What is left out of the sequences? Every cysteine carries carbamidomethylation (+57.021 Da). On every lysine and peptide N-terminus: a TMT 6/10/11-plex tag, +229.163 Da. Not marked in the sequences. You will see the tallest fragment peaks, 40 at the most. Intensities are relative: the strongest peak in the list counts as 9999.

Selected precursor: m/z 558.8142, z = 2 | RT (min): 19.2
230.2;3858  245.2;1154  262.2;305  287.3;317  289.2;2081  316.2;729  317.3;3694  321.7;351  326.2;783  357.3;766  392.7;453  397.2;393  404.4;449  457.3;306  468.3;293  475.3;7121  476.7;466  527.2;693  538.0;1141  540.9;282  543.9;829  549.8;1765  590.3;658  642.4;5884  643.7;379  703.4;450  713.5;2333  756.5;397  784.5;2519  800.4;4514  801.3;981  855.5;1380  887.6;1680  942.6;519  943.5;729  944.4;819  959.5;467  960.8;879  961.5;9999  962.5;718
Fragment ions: 262.2: y2; 404.4: y4; 475.3: y5; 590.3: y6; 703.4: y7; 800.4: y8; 317.3: b1; 642.4: b4; 713.5: b5; 784.5: b6; 855.5: b7; 942.6: b8; 245.2: y2-NH3; 316.2: y3-NH3; 457.3: y5-H2O; 397.2: b2-NH3; 289.2: a1; 756.5: a6; 549.8: parent-H2O++; 801.3: y8 13C
Best hit: SPLDAAASR
Confidence in the match: confident, 99%
Also possible: none
Chemical formula: C44[13C]4H82N13[15N]O16
Calculated monoisotopic mass: 1115.6138 Da
Matched intensity: 59%
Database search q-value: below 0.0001
Neutral mass: 1115.614 Da

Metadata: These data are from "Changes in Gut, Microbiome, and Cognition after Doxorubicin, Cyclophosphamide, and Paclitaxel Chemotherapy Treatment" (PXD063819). This sample is of Mus musculus origin. The peptides come from proteins digested with trypsin. Acquired on Orbitrap Eclipse. Fragment m/z values are accurate only to about 0.5.